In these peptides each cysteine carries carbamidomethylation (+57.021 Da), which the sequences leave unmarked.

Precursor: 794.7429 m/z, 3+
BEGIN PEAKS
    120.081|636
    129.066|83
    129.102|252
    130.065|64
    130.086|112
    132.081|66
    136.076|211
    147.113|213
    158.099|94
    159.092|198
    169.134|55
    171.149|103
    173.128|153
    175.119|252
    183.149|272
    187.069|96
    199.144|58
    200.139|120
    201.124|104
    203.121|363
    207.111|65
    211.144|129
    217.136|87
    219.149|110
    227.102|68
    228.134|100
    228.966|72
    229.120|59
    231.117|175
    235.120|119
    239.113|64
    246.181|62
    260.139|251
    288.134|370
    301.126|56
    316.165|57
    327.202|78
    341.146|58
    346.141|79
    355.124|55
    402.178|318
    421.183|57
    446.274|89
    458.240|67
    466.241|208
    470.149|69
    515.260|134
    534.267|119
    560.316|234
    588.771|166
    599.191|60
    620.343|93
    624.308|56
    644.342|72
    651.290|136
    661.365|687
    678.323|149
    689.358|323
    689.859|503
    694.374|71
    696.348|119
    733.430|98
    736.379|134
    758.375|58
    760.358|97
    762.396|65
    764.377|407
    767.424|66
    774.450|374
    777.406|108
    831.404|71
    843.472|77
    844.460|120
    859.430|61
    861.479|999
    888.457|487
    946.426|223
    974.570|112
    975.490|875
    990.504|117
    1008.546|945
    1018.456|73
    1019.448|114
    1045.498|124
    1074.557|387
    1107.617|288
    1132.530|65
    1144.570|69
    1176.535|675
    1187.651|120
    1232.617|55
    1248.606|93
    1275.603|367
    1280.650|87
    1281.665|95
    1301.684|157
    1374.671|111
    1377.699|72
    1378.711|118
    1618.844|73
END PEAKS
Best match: MVDAPHLPEGEVVFSITNTGIR
Chance of being right: 99%
Elemental formula: C105H168N28O33S
Calculated monoisotopic mass: 2381.2049 Da
Share of listed intensity explained: 48%
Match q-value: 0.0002
Residues the ladder does not order: M1-V2, A4-H6, P8-E11, T19-I21
Peak identities:
- 120.081: Imm-F
- 171.149: internal-VV-CO
- 173.128: internal-SI-CO
- 175.119: y1
- 183.149: internal-LP-CO
- 187.069: internal-DA
- 199.144: internal-VV
- 201.124: internal-SI
- 203.121: a2
- 211.144: internal-LP
- 227.102: internal-PE
- 229.120: internal-EV
- 231.117: b2
- 235.120: internal-PH
- 346.141: b3
- 421.183: internal-DAPH
- 446.274: y4
- 560.316: y5
- 588.771: b11++
- 644.342: y6-NH3
- 651.290: b6
- 661.365: y6
- 736.379: a7
- 764.377: b7
- 774.450: y7
- 843.472: y8-H2O
- 844.460: y8-NH3
- 861.479: y8
- 1008.546: y9
- 1107.617: y10
- 1176.535: b11
- 1275.603: b12
- 1374.671: b13
- 1618.844: y15
Likely co-fragmented peptide: TWNLVSPLPDAYGR/2 at m/z 794.91, with b2 288.134, b3 402.178, y4 466.241, b4 515.260, y6 678.323, y8 888.457, y9 975.490, y10 1074.557, y12 1301.684

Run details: Sample details: organism: Metallosphaera javensis; material: whole cells; treatment: none (host monoculture). The enzyme used for digestion was trypsin. Instrument and fragmentation method: Orbitrap Exploris 480, HCD.